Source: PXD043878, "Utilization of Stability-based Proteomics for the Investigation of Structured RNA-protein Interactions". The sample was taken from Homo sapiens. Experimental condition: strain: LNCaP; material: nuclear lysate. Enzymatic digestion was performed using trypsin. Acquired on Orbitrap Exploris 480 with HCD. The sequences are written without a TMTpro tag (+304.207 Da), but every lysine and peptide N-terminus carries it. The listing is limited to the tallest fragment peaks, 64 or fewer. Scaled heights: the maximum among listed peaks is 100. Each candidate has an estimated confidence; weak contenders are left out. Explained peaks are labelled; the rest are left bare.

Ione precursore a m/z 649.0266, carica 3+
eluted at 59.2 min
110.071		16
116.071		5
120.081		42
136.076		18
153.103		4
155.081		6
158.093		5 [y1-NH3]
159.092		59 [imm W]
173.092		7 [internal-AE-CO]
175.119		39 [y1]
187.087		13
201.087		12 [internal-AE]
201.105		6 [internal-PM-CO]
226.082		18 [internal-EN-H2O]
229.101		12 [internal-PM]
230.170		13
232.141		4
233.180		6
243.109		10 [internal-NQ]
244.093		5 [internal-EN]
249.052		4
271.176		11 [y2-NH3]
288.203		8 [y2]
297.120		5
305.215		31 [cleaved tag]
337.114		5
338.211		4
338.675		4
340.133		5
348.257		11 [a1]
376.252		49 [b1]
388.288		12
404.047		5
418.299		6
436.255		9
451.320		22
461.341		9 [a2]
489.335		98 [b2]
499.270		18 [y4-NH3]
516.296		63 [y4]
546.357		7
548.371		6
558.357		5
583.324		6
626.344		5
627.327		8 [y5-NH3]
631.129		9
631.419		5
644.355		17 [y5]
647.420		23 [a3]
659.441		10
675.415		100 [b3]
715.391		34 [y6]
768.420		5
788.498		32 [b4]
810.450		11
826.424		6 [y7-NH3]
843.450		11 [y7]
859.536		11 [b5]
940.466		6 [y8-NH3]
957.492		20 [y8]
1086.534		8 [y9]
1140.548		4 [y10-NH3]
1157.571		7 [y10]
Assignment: ALWLAENQAQPMLR (99%)
Elemental formula: C81[13C]7H142N22[15N]2O23S; Matched intensity: 73%; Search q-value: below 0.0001; Neutral mass: 1944.058 Da; Order taken from the database: P11-M12